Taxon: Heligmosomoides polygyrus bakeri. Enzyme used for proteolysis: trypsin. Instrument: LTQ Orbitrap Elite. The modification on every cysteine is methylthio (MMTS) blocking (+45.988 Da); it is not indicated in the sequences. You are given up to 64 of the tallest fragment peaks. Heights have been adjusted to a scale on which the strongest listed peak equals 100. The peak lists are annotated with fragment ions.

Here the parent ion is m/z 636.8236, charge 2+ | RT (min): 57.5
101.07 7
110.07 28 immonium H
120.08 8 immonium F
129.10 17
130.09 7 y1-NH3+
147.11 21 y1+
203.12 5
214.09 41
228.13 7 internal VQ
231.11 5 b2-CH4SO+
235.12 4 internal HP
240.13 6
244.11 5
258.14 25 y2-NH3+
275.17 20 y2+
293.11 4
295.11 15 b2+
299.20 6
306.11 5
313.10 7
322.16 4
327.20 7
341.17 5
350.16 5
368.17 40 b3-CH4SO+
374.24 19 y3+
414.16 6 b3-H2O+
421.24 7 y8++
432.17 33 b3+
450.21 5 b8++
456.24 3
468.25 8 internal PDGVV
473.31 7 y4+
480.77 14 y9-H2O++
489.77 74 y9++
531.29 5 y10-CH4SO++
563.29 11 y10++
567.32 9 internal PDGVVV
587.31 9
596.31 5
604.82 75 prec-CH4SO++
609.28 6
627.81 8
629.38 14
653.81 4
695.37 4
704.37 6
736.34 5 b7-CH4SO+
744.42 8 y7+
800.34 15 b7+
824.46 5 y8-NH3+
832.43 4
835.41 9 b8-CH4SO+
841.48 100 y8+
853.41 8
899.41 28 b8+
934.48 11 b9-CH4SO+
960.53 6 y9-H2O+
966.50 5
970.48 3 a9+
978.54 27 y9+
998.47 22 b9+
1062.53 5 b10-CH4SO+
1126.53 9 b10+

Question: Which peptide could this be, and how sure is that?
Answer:
1. FM(ox)HPDGVVVQK	near certain, 99%

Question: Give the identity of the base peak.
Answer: m/z 841.48 = y8+; the last 8 residues (PDGVVVQK), charge 1+.

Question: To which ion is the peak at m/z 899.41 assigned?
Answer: The ion at m/z 899.41 is b8+, corresponding to the first 8 residues (FMHPDGVV), charge 1+.

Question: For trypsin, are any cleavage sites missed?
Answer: Zero missed sites.

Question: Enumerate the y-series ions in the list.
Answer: y1, y2, y3, y4, y7, y8, y9 and y10.